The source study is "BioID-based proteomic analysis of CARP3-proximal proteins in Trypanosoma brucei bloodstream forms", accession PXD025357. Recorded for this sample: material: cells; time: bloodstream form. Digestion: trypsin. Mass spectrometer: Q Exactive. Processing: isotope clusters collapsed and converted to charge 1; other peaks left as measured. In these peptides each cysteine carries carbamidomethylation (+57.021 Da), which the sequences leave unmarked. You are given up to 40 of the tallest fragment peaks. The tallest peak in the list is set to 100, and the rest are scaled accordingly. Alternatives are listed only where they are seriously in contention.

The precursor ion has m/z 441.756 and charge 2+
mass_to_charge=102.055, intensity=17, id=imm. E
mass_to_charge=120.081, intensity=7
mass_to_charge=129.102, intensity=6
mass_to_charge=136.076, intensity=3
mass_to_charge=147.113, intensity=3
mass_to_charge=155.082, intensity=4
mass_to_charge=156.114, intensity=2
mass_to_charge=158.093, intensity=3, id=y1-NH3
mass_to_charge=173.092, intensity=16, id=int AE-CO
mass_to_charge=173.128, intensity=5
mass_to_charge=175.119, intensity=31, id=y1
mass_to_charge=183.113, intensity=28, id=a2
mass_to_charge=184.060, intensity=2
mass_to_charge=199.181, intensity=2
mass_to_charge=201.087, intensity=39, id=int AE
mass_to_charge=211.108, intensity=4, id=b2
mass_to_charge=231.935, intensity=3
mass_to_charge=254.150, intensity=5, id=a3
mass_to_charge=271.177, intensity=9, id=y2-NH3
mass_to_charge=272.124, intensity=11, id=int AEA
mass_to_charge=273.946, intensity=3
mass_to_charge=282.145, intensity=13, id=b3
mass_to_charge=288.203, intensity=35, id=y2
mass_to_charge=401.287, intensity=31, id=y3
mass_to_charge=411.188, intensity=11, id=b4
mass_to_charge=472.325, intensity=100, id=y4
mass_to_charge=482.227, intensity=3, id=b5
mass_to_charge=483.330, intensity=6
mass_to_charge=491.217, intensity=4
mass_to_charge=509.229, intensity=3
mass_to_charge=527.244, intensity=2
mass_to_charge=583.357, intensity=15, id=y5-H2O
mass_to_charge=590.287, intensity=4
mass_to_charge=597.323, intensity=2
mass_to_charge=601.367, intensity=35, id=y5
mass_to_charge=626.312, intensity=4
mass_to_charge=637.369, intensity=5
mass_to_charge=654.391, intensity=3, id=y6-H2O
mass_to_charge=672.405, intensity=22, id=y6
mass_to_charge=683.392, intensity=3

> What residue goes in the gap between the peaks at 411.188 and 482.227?
They sit 71.039 apart, and that matches alanine (A) (residue mass 71.037).

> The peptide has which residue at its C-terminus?
Arginine (R)

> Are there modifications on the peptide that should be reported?
The answer is yes: cyclisation to pyroglutamate on the N-terminus.

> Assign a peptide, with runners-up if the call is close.
1. (-17.03)-QVAEAILR 99%

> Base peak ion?
m/z 472.325 is due to y4, that is, the last 4 residues (AILR), charge 1+.